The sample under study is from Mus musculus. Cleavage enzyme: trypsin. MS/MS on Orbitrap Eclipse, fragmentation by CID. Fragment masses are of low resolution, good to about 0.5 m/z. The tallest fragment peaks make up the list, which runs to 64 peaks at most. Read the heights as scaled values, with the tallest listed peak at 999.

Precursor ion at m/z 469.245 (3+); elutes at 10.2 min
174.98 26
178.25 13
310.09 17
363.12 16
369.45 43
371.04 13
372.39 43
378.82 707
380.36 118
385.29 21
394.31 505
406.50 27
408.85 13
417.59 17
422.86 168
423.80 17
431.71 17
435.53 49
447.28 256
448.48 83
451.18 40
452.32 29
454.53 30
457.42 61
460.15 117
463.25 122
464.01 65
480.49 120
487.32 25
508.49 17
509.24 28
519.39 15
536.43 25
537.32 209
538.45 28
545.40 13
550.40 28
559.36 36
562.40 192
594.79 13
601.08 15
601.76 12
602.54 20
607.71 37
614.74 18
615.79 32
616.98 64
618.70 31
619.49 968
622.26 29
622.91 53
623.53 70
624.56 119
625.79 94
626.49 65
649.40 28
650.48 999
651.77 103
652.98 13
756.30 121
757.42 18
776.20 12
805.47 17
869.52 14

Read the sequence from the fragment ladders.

With m/z 469.245 and charge 3+, the precursor has a neutral mass of 1404.713 Da.

For the y series, read from the C-terminus and start from water plus a proton (19.018):
y 447.28: +428.26 = an unresolved gap
y 562.40: +115.12 = D
y 619.49: +57.09 = G
y 756.30: +136.81 = H
Delta (MH+ - last y): 649.42 = an unresolved gap

For the b series, read from the N-terminus and start from a proton (1.007):
b1 406.50: +405.49 = T with the terminal +304.21
b2 537.32: +130.82 = M
b3 650.48: +113.16 = L/I

So far the sequence reads [+304.2071]-TMLHGD<gap 428.26>, with masses in place of the unread parts. L = Leu or Ile.

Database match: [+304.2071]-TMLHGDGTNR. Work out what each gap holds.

428.26 Da is GTNR, whose residues add up to 428.213.
Whole peptide: calculated 1404.710 Da, measured 1404.713.

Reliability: 99%
Fragment assignments:
650.48	b3
619.49	y6
378.82	y7 2+
394.31	b4 2+
447.28	y4
537.32	b2
562.40	y5
422.86	b5 2+
756.30	y7
480.49	b6 2+
435.53	y8 2+
559.36	b8 2+
538.45	b2 iso1
406.50	b1
757.42	y7 iso1